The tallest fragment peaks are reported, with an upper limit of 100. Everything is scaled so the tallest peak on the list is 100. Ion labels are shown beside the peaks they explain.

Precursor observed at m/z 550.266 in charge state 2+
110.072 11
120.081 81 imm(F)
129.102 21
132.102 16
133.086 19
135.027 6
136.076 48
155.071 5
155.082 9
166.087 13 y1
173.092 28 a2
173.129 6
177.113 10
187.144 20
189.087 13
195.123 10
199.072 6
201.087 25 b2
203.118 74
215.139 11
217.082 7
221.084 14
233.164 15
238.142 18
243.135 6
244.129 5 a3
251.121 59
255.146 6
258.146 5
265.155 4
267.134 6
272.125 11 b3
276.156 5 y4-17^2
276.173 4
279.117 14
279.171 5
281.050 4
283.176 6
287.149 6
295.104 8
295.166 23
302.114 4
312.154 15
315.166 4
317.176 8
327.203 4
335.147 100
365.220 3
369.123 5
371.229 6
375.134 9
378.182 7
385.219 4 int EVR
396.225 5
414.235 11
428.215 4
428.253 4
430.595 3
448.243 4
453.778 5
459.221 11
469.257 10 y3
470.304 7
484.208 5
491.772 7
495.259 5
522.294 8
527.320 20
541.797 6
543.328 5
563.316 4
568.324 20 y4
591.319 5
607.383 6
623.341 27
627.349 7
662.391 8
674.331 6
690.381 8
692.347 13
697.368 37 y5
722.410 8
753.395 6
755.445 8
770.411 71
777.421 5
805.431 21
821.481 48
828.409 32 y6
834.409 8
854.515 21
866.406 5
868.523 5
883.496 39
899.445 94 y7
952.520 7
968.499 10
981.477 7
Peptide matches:
- AEAMEVRFF (firm)
Modifications: none
Explained intensity: 24%
Order taken from the database: A1-E2, R7-F8

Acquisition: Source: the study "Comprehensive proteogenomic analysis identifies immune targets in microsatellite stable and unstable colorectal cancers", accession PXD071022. The sample analysed here came from Homo sapiens. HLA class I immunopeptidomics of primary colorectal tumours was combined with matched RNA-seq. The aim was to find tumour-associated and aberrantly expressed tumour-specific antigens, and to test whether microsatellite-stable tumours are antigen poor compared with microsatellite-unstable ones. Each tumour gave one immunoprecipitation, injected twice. Experimental condition: material: primary tumor tissue (colon); clinical group: colorectal adenocarcinoma; extract: HLA class I peptides (W6/32 immunoprecipitation). Undigested sample; no protease applied. Measured on Orbitrap Ascend.